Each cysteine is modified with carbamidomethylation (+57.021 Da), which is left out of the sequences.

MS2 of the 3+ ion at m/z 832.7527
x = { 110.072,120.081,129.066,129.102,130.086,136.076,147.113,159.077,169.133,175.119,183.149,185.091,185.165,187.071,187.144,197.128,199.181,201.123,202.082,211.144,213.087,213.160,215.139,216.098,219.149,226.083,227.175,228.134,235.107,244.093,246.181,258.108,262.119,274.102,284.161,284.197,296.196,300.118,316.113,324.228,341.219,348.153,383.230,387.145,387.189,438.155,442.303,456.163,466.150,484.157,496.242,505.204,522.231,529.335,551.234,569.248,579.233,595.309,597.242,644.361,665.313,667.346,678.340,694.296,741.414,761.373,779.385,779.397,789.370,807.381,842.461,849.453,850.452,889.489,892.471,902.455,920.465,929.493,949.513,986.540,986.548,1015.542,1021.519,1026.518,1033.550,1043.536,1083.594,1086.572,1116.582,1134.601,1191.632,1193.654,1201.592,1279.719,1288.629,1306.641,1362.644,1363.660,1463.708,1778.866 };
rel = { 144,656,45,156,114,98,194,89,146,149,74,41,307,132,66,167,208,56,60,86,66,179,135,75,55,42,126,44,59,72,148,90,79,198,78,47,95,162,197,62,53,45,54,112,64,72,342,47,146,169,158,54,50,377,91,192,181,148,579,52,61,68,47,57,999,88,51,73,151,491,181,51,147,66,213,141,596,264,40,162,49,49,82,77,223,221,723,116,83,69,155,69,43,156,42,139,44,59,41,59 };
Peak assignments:
147.113 → y1 +K
246.181 → y2 +V
442.303 → y4 +PV
529.335 → y5 +S
644.361 → y6 +D
741.414 → y7 +P
842.461 → y8 +T
929.493 → y9 +S
1043.536 → y10 +N
1362.644 → y13 +GDF
1463.708 → y14 +T
484.157 → b4
597.242 → b5 +L
694.296 → b6 +P
807.381 → b7 +I
920.465 → b8 +I
1033.550 → b9 +L
1134.601 → b10 +T
1306.641 → b12 +GD
129.102 → y1-H2O
130.086 → y1-NH3
1026.518 → y10-NH3
466.150 → b4-H2O
579.233 → b5-H2O
789.370 → b7-H2O
902.455 → b8-H2O
1015.542 → b9-H2O
1116.582 → b10-H2O
1288.629 → b12-H2O
456.163 → a4
569.248 → a5
779.385 → a7
892.471 → a8
159.077 → int(TG)
169.133 → int(PV-CO)
183.149 → int(LP-CO)
185.091 → int(SP)
187.144 → int(LT-CO)
197.128 → int(PV)
199.181 → int(II-CO)
202.082 → int(NS)
211.144 → int(LP)
213.087 → int(PD)
215.139 → int(LT)
227.175 → int(II)
262.119 → int(FN)
274.102 → int(TGD)
284.161 → int(SPV)
296.196 → int(PVV)
300.118 → int(PDS)
324.228 → int(LPI)
383.230 → int(SPVV)
387.189 → int(LTGD)
496.242 → int(PDSPV)
595.309 → int(PDSPVV)
110.072 → imm H
120.081 → imm F
1363.660 → y13 13C
Possible identities: {"ECGHLPIILTGDFNSTPDSPVVK": "99%"}
Modified residues: only the fixed ones | Molecular formula: C110H174N28O36S | Calculated mass: 2495.2366 Da | Precursor error: -0.1 ppm | Intensity explained: 70% | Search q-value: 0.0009 | Measured neutral mass: 2495.236 Da | Stretches of unproven order: E1-H4, G11-D12, P20-V21

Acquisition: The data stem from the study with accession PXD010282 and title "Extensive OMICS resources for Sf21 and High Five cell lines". The study's record names Spodoptera frugiperda and Trichoplusia ni. Cleaved with trypsin. The peak lists were processed by MaxQuant, which moves fragments of known charge to their 1+ m/z.